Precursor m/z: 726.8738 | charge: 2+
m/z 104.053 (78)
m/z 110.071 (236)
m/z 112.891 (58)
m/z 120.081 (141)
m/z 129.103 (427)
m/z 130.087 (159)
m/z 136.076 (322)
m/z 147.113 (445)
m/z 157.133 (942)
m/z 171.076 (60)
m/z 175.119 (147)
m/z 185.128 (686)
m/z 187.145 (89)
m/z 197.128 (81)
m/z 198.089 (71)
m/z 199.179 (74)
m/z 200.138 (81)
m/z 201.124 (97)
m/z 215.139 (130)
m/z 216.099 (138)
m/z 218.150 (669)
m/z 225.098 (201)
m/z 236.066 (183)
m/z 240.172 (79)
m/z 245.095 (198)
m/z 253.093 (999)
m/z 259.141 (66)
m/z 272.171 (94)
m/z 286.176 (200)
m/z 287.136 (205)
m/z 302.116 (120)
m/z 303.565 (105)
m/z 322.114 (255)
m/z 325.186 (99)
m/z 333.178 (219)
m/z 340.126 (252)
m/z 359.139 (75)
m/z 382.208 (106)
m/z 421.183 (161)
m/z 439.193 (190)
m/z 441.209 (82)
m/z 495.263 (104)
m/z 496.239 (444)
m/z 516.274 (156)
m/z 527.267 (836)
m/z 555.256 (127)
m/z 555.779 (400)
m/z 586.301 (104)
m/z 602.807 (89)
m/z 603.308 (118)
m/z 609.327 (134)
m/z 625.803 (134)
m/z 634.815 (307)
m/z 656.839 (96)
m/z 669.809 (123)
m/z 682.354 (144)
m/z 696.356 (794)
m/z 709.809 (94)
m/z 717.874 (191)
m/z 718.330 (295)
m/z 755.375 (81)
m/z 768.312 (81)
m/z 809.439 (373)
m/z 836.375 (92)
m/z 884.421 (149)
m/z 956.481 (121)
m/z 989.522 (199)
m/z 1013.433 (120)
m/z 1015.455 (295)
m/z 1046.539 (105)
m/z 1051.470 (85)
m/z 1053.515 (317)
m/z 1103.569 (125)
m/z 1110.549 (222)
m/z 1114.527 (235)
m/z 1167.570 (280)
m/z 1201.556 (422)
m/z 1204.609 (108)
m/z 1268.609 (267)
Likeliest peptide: ALTGGPM(+15.99)ISIYDAK, very high
PTMs: oxidation on M7
Calculated monoisotopic mass: 1451.7330 Da
Precursor mass error: +0.0 ppm
Cleavages seen: 12 of 13
Observed mass: 1451.733 Da
Marked peaks: 104.053 (imm M), 129.103 (y1-H2O), 130.087 (y1-NH3), 136.076 (imm Y), 147.113 (y1), 157.133 (a2), 185.128 (b2), 187.145 (LT-CO internal), 197.128 (LT-H2O internal), 200.138 (y2-H2O), 201.124 (y2-NH3), 215.139 (LT internal), 216.099 (TGG internal), 218.150 (y2), 245.095 (PM(+15.99) internal), 286.176 (b3), 302.116 (GPM(+15.99) internal), 325.186 (b4-H2O), 333.178 (y3), 359.139 (GGPM(+15.99) internal), 382.208 (b5-H2O), 496.239 (y4), 527.267 (y9++), 555.779 (y10++), 609.327 (y5), 625.803 (y12-H2O++), 634.815 (y12++), 682.354 (y13-H2O++), 696.356 (y6), 717.874 (precursor-H2O++), 809.439 (y7), 956.481 (y8), 1103.569 (y11-CH4SO), 1110.549 (y10), 1167.570 (y11), 1268.609 (y12)
Further peaks fit a co-eluting peptide: DHSVMESLNYMK, 2+, precursor 727.33. Ions: 253.093 (b2), 340.126 (b3), 439.193 (b4), 555.256 (y4), 755.375 (y6), 884.421 (y7), 1013.433 (b9), 1015.455 (y8), 1114.527 (y9), 1201.556 (y10)

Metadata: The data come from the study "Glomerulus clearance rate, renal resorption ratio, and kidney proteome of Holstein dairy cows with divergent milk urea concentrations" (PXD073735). In terms of species, the sample is from Bos taurus. Experimental condition: strain: German Holstein; material: kidney cortex and medulla; medium: total mixed ration, 15% crude protein. The proteins had been digested by trypsin. The data come from Q Exactive HF.